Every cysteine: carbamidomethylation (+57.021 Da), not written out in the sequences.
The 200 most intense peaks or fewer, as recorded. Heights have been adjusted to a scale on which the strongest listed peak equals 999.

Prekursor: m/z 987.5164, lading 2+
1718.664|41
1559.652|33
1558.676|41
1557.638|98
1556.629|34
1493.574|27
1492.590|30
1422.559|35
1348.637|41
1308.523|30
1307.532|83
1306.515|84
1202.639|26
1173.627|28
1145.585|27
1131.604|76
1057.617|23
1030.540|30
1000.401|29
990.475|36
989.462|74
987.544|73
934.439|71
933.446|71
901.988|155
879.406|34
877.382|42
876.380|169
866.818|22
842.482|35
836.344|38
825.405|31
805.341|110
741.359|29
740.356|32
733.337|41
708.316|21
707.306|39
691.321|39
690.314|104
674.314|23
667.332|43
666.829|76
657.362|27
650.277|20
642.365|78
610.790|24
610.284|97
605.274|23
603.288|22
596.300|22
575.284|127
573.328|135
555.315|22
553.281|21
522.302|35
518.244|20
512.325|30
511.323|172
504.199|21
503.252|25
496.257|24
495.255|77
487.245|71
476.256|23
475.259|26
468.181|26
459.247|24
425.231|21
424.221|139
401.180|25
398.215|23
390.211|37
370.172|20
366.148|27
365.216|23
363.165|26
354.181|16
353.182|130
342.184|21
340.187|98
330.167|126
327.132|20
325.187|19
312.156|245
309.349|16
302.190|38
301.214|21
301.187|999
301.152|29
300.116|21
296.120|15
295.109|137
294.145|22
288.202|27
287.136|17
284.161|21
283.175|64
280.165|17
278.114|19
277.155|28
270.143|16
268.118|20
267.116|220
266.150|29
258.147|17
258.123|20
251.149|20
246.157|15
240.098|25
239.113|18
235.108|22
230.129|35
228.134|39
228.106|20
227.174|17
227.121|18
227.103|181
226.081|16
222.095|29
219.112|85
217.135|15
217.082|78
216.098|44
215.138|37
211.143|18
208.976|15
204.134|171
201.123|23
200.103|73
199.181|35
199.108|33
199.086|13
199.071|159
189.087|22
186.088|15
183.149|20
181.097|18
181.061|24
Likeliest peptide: ESLLNTNATSTSLMPIPGK [99%]
Modified residues: none
Formula: C84H144N22O30S
Error: +2.2 ppm
Intensity explained: 32%
Cleavages seen: 9 of 18
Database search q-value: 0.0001
Organism: Leishmania mexicana
Observed mass: 1973.018 Da
Order not fixed by the main ion series: E1-S2, L4-N7, T9-T11, S12-L13, P15-I16, G18-K19
Annotation: 189.087 a2; 199.071 b2-H2O; 204.134 y2; 217.082 b2; 283.175 y3-H2O; 284.161 y3-NH3; 287.136 int. TNA; 301.187 y3; 302.190 y3 isotope; 312.156 b3-H2O; 330.167 b3; 342.184 int. LMP; 365.216 int. PIPG; 401.180 int. NTNA; 511.323 y5; 512.325 y5 isotope; 642.365 y6; 825.405 b8-H2O; 842.482 y8; 1131.604 y11; 1202.639 y12

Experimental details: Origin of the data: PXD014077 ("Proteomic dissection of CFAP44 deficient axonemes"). Species of origin: Leishmania mexicana MHOM/GT/2001/U1103. Conditions of this sample: strain: MHOM/GT/2001/U1103 Cas9 T7; material: flagellar skeletons (axonemes) of promastigotes; genotype: parental (Cas9 T7); extract: detergent- and salt-insoluble flagellar skeleton fraction. The protease here was trypsin. Measured on Q Exactive (HCD).